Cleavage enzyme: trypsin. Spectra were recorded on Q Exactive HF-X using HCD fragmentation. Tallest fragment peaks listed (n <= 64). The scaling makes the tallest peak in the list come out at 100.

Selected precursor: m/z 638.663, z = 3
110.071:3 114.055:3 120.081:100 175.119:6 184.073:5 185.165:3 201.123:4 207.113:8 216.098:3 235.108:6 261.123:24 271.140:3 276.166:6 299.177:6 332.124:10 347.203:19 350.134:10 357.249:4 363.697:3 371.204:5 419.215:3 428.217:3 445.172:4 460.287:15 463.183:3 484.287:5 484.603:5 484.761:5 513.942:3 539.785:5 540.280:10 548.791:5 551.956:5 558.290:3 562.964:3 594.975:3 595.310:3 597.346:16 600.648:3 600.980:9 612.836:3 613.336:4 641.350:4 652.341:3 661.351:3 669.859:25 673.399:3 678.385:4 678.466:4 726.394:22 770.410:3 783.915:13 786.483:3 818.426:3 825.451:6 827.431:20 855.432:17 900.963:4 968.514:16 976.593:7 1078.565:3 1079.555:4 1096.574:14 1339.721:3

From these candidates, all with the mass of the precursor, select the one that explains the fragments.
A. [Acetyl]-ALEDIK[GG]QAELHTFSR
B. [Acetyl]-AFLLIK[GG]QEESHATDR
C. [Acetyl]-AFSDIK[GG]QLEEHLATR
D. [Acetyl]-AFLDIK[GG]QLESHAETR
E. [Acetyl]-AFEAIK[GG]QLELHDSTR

Answer: C
Matches (b and y ions) = 3 for A, 5 for B, 21 for C, 6 for D and 6 for E.

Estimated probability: 0.99
Fragment ions: y1 at 175.119, y2 at 276.166, y3 at 347.203, y4 at 460.287, y5 at 597.346, y5++ at 299.177, y6 at 726.394, y6++ at 363.697, y7 at 855.432, y7++ at 428.217, y8 at 968.514, y8++ at 484.761, y9 at 1096.574, y9++ at 548.791, y10++ at 669.859, y12++ at 783.915, y13++ at 827.431, y13+++ at 551.956, y14++ at 900.963, y14+++ at 600.980, b1 at 114.055, b2 at 261.123, b4 at 463.183, y7-H2O++ at 419.215, y9-H2O at 1078.565, y9-NH3 at 1079.555, y9-H2O++ at 539.785, y9-NH3++ at 540.280, y10-NH3++ at 661.351, y13-H2O++ at 818.426, b4-H2O at 445.172, int(FS-CO) at 207.113, int(FS) at 235.108, int(FSD-H2O) at 332.124, int(FSD) at 350.134, int(K[GG]Q) at 371.204, int(IK[GG]Q) at 484.287, int(SDIK[GG]) at 558.290, immonium H at 110.071, immonium F at 120.081